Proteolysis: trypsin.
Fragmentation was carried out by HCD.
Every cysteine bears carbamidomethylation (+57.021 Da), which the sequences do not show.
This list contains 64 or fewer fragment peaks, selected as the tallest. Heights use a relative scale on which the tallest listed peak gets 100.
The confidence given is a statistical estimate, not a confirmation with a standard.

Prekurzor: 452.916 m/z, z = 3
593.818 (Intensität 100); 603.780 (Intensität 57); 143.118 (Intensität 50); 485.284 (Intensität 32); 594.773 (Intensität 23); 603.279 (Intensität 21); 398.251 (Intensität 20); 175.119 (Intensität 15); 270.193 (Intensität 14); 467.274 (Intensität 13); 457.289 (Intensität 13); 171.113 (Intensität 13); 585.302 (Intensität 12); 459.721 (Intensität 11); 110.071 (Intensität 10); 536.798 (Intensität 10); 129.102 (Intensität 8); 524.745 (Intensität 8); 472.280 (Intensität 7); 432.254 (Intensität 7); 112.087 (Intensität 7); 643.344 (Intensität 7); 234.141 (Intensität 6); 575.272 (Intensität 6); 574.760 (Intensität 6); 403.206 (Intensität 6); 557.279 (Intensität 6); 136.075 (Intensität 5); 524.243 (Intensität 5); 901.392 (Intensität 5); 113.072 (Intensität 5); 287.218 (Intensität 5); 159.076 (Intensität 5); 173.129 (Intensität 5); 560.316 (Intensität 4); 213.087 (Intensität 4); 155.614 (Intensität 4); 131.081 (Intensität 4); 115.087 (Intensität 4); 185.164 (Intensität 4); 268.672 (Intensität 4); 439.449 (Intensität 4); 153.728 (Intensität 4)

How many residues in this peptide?
The peptide is 12 residues long.

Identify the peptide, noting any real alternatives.
AVNERVQQSVAR (confidence 99%)

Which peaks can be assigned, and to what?
112.087 imm R-NH3; 143.118 a2; 171.113 b2; 175.119 y1; 432.254 y4; 472.280 y8 2+; 536.798 y9 2+; 560.316 y5; 585.302 y10-NH3 2+; 593.818 y10 2+; 643.344 y11 2+

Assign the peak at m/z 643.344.
m/z 643.344 corresponds to y11 2+, i.e. the last 11 residues (VNERVQQSVAR), charge 2+.

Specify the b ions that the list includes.
b2.

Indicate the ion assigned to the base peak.
You are looking at y10 2+ at m/z 593.818, which corresponds to the last 10 residues (NERVQQSVAR), charge 2+.